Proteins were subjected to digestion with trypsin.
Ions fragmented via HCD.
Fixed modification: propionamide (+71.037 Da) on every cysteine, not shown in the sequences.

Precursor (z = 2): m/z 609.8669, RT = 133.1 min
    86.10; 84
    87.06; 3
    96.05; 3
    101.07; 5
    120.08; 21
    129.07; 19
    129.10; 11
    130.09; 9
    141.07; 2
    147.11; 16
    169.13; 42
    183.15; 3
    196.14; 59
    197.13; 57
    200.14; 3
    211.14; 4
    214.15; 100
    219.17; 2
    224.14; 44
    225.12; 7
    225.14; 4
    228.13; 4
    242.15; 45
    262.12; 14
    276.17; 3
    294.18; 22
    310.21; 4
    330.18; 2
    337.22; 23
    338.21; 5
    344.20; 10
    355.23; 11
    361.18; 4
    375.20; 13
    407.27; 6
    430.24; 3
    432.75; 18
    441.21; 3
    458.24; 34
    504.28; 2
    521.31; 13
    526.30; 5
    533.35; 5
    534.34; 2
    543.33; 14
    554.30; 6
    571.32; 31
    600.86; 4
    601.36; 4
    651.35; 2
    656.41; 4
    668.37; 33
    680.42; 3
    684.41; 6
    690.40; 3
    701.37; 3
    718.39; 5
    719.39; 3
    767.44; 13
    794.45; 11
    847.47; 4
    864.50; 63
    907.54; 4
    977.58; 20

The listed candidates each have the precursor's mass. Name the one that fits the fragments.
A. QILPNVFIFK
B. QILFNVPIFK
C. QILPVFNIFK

QILPVFNIFK, listed as C. Matches among the b and y ions: 9 for A, 8 for B and 11 for C.

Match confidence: very high
Assigned peaks:
86.10  L/I immonium
87.06  N immonium
101.07  a1
120.08  F immonium
129.10  y1-H2O
130.09  y1-NH3
147.11  y1
169.13  PV-CO internal
183.15  LP-CO internal
197.13  PV internal
200.14  NI-CO internal
211.14  LP internal
214.15  a2
224.14  b2-H2O
225.12  b2-NH3
225.14  b2-H2O iso1
228.13  NI internal
242.15  b2
262.12  FN internal
276.17  y2-H2O
294.18  y2
310.21  LPV internal
337.22  b3-H2O
344.20  PVF internal
355.23  b3
361.18  VFN internal
375.20  FNI internal
407.27  y3
432.75  y7++
458.24  PVFN internal
504.28  y4-NH3
521.31  y4
533.35  b5-H2O
571.32  PVFNI internal
600.86  p-H2O++
601.36  p-H2O++ iso1
651.35  y5-NH3
668.37  y5
680.42  b6-H2O
718.39  PVFNIF internal
767.44  y6
794.45  b7-H2O
847.47  y7-NH3
864.50  y7
907.54  b8-H2O
977.58  y8